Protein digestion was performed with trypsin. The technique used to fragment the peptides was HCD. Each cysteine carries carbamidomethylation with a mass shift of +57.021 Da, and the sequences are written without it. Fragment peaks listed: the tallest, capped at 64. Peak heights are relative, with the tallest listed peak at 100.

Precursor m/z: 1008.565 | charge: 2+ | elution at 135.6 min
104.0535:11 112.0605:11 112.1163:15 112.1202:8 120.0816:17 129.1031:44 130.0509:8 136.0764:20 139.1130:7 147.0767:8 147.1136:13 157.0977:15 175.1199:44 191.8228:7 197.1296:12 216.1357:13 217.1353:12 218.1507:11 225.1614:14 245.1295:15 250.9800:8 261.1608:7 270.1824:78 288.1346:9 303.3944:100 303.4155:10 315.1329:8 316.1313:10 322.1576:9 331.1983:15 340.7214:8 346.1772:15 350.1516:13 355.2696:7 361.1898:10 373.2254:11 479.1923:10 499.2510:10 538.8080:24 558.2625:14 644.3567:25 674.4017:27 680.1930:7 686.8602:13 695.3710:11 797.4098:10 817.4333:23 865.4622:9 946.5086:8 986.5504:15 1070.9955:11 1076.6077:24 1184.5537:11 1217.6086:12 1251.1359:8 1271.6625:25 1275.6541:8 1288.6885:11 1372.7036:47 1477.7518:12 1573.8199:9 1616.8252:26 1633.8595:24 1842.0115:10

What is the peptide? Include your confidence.
GVLLPFTPDIYRPMLQR (0.99)

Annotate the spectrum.
270.18  b3
1372.70  y11-NH3
175.12  y1
129.10  a2
1616.83  y13-NH3
1271.66  y10-NH3
644.36  y5
1633.86  y13
538.81  y8²⁺
1076.61  y8
817.43  y13²⁺
136.08  Imm-Y
120.08  Imm-F
245.13  internal-PF
346.18  internal-PFT
157.10  b2
558.26  internal-PFTPD
686.86  y11-NH3²⁺
217.14  internal-PF-CO
695.37  y11²⁺
1288.69  y10
104.05  Imm-M
1842.01  b16
865.46  y14-NH3²⁺

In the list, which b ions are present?
b2, b3 and b16.

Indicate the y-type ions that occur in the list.
y1, y5, y8, y10, y11 and y13.